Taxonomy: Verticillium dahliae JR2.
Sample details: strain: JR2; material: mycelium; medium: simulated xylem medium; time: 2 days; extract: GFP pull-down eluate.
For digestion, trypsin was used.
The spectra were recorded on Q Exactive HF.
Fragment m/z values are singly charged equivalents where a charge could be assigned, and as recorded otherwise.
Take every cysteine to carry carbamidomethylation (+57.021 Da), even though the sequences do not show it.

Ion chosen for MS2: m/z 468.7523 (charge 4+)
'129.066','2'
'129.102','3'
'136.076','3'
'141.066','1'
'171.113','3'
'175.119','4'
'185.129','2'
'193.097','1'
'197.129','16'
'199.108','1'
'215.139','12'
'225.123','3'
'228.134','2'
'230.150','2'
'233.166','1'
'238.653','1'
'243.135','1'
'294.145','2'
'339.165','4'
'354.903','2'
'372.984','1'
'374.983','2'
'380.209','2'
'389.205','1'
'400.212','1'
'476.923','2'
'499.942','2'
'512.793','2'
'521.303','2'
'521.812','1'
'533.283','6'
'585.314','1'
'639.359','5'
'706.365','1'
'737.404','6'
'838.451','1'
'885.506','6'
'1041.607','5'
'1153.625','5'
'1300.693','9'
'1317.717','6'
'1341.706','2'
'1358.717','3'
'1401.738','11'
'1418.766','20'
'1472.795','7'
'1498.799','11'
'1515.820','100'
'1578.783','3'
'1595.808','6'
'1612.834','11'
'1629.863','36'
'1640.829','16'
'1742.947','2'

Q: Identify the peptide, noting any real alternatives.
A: ELNPTFERPVRPFNR
Assignment confidence: 99%
Lower-ranked matches: none

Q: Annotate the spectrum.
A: 1515.820 y12+ | 1629.863 y13+ | 1418.766 y11+ | 197.129 internal PV | 215.139 a2+ | 1498.799 y12-NH3+ | 1401.738 y11-NH3+ | 1612.834 y13-NH3+ | 1300.693 y10-NH3+ | 1317.717 y10+ | 885.506 y7+ | 533.283 y4+ | 1153.625 y9-NH3+ | 1041.607 y8+ | 339.165 b3-H2O+ | 175.119 y1+ | 225.123 b2-H2O+ | 171.113 internal PT-CO | 1742.947 y14+ | 521.303 y8++ | 228.134 internal LN | 512.793 y8-NH3++ | 199.108 internal PT | 243.135 b2+